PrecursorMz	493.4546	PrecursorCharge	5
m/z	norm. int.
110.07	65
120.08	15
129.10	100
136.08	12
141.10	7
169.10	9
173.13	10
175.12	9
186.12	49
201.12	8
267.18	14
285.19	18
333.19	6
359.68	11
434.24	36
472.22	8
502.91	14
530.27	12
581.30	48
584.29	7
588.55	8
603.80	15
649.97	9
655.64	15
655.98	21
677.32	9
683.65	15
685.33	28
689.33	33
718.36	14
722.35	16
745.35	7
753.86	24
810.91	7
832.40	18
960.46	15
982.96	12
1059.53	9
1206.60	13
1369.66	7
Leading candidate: IGKVTSEELHYFVQNHFTSAR (firm)
Formula: C111H167N31O33
Calculated monoisotopic mass: 2462.2343 Da
Precursor mass error: +1.0 ppm
Intensity explained: 77%
Cleavages seen: 14 of 20
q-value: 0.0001
Source protein: Cytochrome b-c1 complex subunit 2, mitochondrial (UQCRC2, P22695)
Residues whose order the peaks leave open: I1-K3, S6-L9, S19-A20
Annotation: 110.07 = imm H, 120.08 = imm F, 136.08 = imm Y, 141.10 = b3-H2O^2, 173.13 = int VT-CO, 175.12 = y1, 186.12 = int GK, 201.12 = int VT, 285.19 = int GKV, 333.19 = y3, 359.68 = y6^2, 434.24 = y4, 472.22 = y8-NH3^2, 502.91 = y12^3, 530.27 = y9^2, 581.30 = y5, 603.80 = y10^2, 655.64 = y16^3, 655.98 = y16^3 iso1, 685.33 = y11^2, 689.33 = y17^3, 718.36 = y6, 722.35 = y18^3, 745.35 = y12-NH3^2, 753.86 = y12^2, 832.40 = y7, 960.46 = y8, 982.96 = y16^2, 1059.53 = y9, 1206.60 = y10, 1369.66 = y11

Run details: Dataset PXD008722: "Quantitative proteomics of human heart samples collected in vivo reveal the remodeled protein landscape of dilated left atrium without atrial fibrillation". Taxon: Homo sapiens. Sample details: material: right atrium biopsy; clinical group: mitral valve regurgitation; fraction: 5. The protease used was trypsin. Note that the data were acquired on Q Exactive with HCD fragmentation.